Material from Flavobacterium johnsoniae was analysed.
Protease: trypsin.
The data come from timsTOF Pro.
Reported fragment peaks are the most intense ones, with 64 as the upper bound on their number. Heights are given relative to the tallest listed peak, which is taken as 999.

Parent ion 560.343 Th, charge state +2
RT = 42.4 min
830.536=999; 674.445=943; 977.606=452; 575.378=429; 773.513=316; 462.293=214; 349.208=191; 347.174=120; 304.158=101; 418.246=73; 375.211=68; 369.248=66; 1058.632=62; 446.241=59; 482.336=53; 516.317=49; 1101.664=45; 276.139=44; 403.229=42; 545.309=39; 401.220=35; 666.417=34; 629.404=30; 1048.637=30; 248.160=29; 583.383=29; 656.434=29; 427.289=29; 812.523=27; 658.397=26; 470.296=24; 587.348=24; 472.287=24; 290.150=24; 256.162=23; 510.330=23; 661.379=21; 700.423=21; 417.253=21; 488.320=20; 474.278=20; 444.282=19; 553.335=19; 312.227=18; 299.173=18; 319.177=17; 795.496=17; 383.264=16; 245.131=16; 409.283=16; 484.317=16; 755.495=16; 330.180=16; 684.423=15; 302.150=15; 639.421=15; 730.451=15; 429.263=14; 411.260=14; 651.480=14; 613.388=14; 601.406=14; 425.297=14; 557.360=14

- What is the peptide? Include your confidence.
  {"AAFGVVLITTK": 0.99}

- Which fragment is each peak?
    830.536 y8
  674.445 y6
  977.606 y9
  575.378 y5
  773.513 y7
  462.293 y4
  349.208 y3
  347.174 b4
  418.246 a5
  369.248 int. GVVL
  446.241 b5
  516.317 y10-NH3(2+)
  545.309 b6
  1048.637 y10
  248.160 y2
  656.434 y6-H2O
  427.289 int. VLIT
  812.523 y8-H2O
  658.397 b7
  290.150 b3
  444.282 y4-H2O
  312.227 int. VVL
  319.177 a4

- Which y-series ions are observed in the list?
  y2, y3, y4, y5, y6, y7, y8, y9 and y10.